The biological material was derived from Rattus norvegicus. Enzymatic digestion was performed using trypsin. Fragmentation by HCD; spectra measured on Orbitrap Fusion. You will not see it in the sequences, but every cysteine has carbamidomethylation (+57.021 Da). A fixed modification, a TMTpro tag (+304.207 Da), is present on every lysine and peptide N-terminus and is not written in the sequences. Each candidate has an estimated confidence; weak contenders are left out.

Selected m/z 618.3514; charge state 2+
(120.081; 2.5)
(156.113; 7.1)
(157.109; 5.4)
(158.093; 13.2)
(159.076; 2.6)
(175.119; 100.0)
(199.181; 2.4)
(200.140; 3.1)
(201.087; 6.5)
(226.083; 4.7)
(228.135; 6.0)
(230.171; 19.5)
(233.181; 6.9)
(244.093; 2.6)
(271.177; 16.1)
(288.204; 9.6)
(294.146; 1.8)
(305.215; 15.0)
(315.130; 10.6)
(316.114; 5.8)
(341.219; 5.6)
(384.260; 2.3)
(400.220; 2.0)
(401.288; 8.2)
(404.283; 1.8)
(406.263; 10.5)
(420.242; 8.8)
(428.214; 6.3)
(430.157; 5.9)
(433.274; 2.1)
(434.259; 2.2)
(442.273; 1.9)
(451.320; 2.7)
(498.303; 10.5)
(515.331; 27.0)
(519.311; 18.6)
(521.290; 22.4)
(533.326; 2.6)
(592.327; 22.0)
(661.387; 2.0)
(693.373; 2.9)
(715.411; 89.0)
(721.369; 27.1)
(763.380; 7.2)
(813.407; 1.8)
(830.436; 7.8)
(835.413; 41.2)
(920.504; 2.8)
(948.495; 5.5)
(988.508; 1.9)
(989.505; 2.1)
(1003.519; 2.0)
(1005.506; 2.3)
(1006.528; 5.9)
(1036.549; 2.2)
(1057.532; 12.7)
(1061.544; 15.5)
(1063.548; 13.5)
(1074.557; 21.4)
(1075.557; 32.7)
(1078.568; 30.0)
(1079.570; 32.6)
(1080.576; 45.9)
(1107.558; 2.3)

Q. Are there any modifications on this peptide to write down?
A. No modifications to list.

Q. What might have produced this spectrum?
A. TDAENLLR
Match probability: 99%
Other contenders: none

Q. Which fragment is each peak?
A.
- 175.119: y1
- 288.204: y2
- 401.288: y3
- 515.331: y4
- 715.411: y6
- 830.436: y7
- 406.263: b1
- 521.290: b2
- 592.327: b3
- 721.369: b4
- 835.413: b5
- 948.495: b6
- 157.109: y1-H2O
- 158.093: y1-NH3
- 271.177: y2-NH3
- 384.260: y3-NH3
- 498.303: y4-NH3
- 813.407: y7-NH3
- 693.373: a4
- 920.504: a6
- 200.140: NL-CO internal
- 201.087: AE internal
- 226.083: EN-H2O internal
- 228.135: NL internal
- 244.093: EN internal
- 315.130: AEN internal
- 316.114: DAE internal
- 341.219: NLL internal
- 428.214: AENL internal
- 430.157: DAEN internal
- 305.215: cleaved tag

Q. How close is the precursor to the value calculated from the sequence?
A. That is an error of +3.3 ppm, since the calculated m/z is 618.3494.

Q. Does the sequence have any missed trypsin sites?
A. None were missed.

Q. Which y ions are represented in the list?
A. y1, y2, y3, y4, y6 and y7.

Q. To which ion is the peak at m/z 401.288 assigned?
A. The identity of the m/z 401.288 peak is y3: the last 3 residues (LLR), charge 1+.